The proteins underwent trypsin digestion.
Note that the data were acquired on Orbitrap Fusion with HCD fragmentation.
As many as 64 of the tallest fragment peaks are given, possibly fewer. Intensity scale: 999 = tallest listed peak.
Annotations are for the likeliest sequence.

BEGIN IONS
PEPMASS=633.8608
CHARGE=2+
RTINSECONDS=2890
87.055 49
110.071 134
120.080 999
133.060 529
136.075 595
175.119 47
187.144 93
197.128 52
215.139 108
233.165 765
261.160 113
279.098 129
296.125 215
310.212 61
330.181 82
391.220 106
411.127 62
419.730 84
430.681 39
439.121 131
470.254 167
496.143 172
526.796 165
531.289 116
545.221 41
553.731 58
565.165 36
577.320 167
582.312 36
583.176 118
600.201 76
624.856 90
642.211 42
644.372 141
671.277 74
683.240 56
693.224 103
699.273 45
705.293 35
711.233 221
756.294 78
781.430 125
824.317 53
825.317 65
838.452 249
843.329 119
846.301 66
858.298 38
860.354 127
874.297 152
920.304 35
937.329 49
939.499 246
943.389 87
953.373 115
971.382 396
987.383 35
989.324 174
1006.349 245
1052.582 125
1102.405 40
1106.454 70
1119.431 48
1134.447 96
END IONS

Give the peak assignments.
175.119 → y(1) +R
531.289 → y(4) +EQV
644.372 → y(5) +I
781.430 → y(6) +H
391.220 → y(6)^2+
838.452 → y(7) +G
419.730 → y(7)^2+
939.499 → y(8) +T
470.254 → y(8)^2+
1052.582 → y(9) +L
526.796 → y(9)^2+
577.320 → y(10)^2+ +T
215.139 → b(2) +LT
197.128 → b(2)-H2O
310.212 → b(3)-H2O
187.144 → a(2)
624.856 → prec-H2O^2+
110.071 → H immonium

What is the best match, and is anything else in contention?
1. LTLTGHIEQVR 99%